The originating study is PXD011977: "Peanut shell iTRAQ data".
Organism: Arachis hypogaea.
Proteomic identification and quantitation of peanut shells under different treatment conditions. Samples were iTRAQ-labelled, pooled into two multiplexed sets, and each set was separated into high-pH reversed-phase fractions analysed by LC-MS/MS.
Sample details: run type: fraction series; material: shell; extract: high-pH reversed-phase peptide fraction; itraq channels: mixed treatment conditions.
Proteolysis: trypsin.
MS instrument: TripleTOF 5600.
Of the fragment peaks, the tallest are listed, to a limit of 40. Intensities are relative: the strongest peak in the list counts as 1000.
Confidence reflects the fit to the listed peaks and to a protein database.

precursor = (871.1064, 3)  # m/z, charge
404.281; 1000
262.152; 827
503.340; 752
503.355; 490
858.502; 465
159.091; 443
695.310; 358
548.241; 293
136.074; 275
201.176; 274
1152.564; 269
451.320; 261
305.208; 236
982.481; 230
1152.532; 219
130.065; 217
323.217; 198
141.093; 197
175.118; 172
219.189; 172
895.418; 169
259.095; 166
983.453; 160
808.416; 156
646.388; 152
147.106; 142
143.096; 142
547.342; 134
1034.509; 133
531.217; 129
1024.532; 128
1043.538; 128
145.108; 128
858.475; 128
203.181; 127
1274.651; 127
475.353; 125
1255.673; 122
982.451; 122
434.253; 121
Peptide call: (itraq8)-VVPSGNPSGSSWGISSIFGGGDSR (confidence 90%)
Formula: C106[13C]7H175N32[15N]O38
Precursor mass error: -0.3 ppm
Backbone bonds with an ion: 10 of 23
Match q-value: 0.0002
Measured neutral mass: 2610.297 Da
Residues whose order the peaks leave open: P3-N6, P7-W12, G13-I14, S16-I17, G19-D22
Labelled peaks: 404.281 b1, 262.152 y2, 503.355 b2, 858.502 b6, 159.091 W immonium, 695.310 y7, 548.241 y6, 1152.564 y12, 175.118 y1, 895.418 y9, 531.217 y6-NH3, 475.353 a2, 1255.673 b11-H2O, 982.451 y10